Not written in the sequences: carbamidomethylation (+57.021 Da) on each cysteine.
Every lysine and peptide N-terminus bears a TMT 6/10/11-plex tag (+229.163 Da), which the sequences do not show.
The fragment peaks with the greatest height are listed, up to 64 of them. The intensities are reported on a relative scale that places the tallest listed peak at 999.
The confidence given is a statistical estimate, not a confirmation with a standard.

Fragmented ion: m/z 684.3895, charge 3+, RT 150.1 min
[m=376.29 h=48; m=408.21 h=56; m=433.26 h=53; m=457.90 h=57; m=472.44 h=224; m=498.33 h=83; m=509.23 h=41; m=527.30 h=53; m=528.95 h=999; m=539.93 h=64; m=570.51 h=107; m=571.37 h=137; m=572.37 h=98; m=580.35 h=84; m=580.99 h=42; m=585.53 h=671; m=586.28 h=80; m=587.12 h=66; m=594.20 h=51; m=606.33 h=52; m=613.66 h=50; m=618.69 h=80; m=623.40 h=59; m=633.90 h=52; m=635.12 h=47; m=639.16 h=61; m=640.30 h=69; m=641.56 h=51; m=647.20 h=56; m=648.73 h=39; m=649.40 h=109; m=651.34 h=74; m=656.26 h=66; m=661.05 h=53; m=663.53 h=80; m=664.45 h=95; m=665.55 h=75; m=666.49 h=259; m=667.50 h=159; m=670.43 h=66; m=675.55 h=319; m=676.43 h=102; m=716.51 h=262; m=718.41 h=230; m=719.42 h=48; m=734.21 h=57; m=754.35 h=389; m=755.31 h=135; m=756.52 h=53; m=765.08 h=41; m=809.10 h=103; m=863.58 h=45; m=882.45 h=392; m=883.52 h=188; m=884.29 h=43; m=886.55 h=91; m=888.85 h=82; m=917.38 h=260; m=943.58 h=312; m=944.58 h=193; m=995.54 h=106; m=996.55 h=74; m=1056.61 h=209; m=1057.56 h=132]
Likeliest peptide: EIVFPAGILQAPFYTR [99%]
Mods: only the fixed ones | Precursor error: +0.6 ppm | Share of listed intensity explained: 56% | Bonds covered: 8 of 15 | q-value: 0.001 | Species: Homo sapiens | Neutral mass: 2050.147 Da | Termini: one end was not made by the enzyme | Residues the ladder does not order: E1-V3, P5-A6, A11-Y14, T15-R16
Labelled peaks:
[m=376.29 h=48 "?"; m=408.21 h=56 "?"; m=433.26 h=53 "?"; m=457.90 h=57 "?"; m=472.44 h=224 "b2+ or b7++"; m=498.33 h=83 "y8++"; m=509.23 h=41 "?"; m=527.30 h=53 "?"; m=528.95 h=999 "b8++"; m=539.93 h=64 "?"; m=570.51 h=107 "?"; m=571.37 h=137 "b3+"; m=572.37 h=98 "?"; m=580.35 h=84 "?"; m=580.99 h=42 "?"; m=585.53 h=671 "b9++"; m=586.28 h=80 "?"; m=587.12 h=66 "?"; m=594.20 h=51 "?"; m=606.33 h=52 "?"; m=613.66 h=50 "?"; m=618.69 h=80 "?"; m=623.40 h=59 "?"; m=633.90 h=52 "?"; m=635.12 h=47 "?"; m=639.16 h=61 "?"; m=640.30 h=69 "?"; m=641.56 h=51 "?"; m=647.20 h=56 "?"; m=648.73 h=39 "?"; m=649.40 h=109 "b10++"; m=651.34 h=74 "?"; m=656.26 h=66 "?"; m=661.05 h=53 "?"; m=663.53 h=80 "?"; m=664.45 h=95 "?"; m=665.55 h=75 "?"; m=666.49 h=259 "?"; m=667.50 h=159 "?"; m=670.43 h=66 "?"; m=675.55 h=319 "?"; m=676.43 h=102 "?"; m=716.51 h=262 "?"; m=718.41 h=230 "b4+"; m=719.42 h=48 "b4+ 13C"; m=734.21 h=57 "?"; m=754.35 h=389 "y6+"; m=755.31 h=135 "y6+ 13C"; m=756.52 h=53 "?"; m=765.08 h=41 "?"; m=809.10 h=103 "?"; m=863.58 h=45 "?"; m=882.45 h=392 "y7+"; m=883.52 h=188 "y7+ 13C"; m=884.29 h=43 "?"; m=886.55 h=91 "b6+"; m=888.85 h=82 "b14++"; m=917.38 h=260 "?"; m=943.58 h=312 "b7+"; m=944.58 h=193 "b7+ 13C"; m=995.54 h=106 "y8+"; m=996.55 h=74 "y8+ 13C"; m=1056.61 h=209 "b8+"; m=1057.56 h=132 "b8+ 13C"]

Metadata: The sample originates from Homo sapiens. Experimental condition: fraction: 5. The protein sample was treated with trypsin for digestion. Mass spectrometer: Orbitrap Fusion Lumos. Fragmentation method: CID. MS2 resolution: low (0.5 m/z tolerance).